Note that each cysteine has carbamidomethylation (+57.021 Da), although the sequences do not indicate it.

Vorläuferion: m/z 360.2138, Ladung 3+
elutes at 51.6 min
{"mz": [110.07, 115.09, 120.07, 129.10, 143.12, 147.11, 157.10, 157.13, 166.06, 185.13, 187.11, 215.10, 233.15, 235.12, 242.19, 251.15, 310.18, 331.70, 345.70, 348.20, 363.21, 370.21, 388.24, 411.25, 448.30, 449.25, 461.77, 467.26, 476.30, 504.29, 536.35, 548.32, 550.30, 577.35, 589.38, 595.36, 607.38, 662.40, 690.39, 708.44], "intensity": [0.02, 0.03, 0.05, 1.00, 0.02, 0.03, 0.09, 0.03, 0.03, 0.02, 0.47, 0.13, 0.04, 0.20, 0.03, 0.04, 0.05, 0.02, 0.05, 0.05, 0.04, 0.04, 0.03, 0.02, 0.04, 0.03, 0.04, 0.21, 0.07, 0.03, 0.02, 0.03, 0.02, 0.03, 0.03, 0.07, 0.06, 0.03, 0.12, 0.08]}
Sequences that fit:
1) GVDVLKPHLT, probability 99%
Theoretical neutral mass: 1077.6182 Da; Precursor error: +1.2 ppm; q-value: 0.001; Specificity: one end was not made by the enzyme; Order not fixed by the main ion series: G1-V2, D3-V4
Fragment ions: 110.07: H immonium; 120.07: y1; 129.10: a2; 157.10: b2; 187.11: internal VD-CO; 215.10: internal VD; 233.15: y2; 235.12: internal PH; 242.19: internal LK; 251.15: internal HL; 348.20: internal PHL; 363.21: internal KPH; 370.21: y3; 449.25: y4-H2O; 461.77: y8++; 467.26: y4; 476.30: internal LKPH; 577.35: y5-H2O; 595.36: y5; 708.44: y6

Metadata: Protease: trypsin. Instrument: Orbitrap Exploris 480; fragmentation: HCD.